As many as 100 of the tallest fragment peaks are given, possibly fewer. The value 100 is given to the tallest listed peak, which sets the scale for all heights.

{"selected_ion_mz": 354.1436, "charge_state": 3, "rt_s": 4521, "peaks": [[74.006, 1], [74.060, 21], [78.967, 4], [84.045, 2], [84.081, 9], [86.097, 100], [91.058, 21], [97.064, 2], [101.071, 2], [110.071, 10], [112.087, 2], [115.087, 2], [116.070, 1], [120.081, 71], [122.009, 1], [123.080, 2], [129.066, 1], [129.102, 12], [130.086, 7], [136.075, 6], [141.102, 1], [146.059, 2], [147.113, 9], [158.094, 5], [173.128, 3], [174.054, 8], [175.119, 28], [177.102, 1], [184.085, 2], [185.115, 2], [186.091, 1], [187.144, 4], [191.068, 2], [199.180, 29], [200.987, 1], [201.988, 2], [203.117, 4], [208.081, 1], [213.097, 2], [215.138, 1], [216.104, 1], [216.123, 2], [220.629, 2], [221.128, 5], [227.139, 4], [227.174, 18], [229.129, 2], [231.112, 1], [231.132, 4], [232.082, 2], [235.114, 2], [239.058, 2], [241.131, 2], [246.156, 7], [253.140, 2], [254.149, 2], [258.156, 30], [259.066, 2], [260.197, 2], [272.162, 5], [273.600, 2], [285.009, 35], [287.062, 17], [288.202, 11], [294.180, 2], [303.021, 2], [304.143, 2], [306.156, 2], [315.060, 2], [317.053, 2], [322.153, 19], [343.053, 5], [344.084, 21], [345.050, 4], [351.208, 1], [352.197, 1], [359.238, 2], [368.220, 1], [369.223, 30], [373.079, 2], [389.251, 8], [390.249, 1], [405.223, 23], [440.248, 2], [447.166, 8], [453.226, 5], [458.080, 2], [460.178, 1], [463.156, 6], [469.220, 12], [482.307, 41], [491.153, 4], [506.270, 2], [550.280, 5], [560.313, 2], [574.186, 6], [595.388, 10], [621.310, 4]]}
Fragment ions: 175.119 y1, 322.153 y2, 469.220 y3, 235.114 y3^2, 287.062 b2, 344.084 b3, 491.153 b4, 158.094 y1-NH3, 258.156 y2-CH4SO, 304.143 y2-H2O, 405.223 y3-CH4SO, 203.117 y3-CH4SO^2, 506.270 y4-CH4SO, 574.186 b5-H2O, 122.009 a1, 259.066 a2, 463.156 a4, 74.060 immonium T, 110.071 immonium H, 112.087 immonium R-NH3, 120.081 immonium F
Rank 1: C[Methylthio]HGFTFM[Oxidation]R
Confidence: 0.99
Other possibilities: none found
Theoretical neutral mass: 1059.4089 Da
Error: +0.1 ppm
Share of listed intensity explained: 36%
Backbone bonds with an ion: 6 of 7
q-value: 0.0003

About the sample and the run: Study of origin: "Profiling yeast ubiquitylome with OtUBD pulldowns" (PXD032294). The sample was prepared from Saccharomyces cerevisiae. Sample details: material: whole cell lysate, affinity pulldown eluate; medium: YPD; time: mid-exponential phase. The proteins were cleaved with trypsin. Note that the instrument was Q Exactive.